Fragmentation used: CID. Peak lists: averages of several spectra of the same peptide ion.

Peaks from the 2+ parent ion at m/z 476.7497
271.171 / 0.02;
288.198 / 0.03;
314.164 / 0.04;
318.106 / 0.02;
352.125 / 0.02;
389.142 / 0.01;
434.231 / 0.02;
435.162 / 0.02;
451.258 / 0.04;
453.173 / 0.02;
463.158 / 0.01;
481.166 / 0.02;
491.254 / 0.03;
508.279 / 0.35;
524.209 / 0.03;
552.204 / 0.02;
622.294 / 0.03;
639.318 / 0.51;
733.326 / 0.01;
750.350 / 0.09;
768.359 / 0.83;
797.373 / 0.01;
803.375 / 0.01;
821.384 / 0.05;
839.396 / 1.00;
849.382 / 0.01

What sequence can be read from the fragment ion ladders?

Since the precursor at m/z 476.7497 has charge 2+, its neutral mass is 951.485 Da.

Reading from the C-terminal end, the y series starts at water plus a proton (19.018):
y2 288.198: +269.180 = possibly L/I + R (order not shown)
y3 451.258: +163.060 = Y
y4 508.279: +57.021 = G
y5 639.318: +131.039 = M
y6 768.359: +129.041 = E
y7 839.396: +71.037 = A
Step from the final y ion to the whole peptide (MH+): 113.10 = L/I

Result: LAEMGY[269.180 Da], incomplete where a mass is shown. Each L may be isoleucine.

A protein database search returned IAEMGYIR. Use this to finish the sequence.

IR accounts for the 269.180 gap (calc. 269.185).
The peptide's calculated mass is 951.485 Da.

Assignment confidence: very high, 99%
Ions assigned: 288.198: y2, 451.258: y3, 508.279: y4, 639.318: y5, 768.359: y6, 839.396: y7, 314.164: b3, 271.171: y2-NH3, 434.231: y3-NH3, 491.254: y4-NH3, 622.294: y5-NH3, 750.350: y6-H2O, 821.384: y7-H2O, 318.106: internal-EMG, 352.125: internal-MGY, 389.142: internal-AEMG, 481.166: internal-EMGY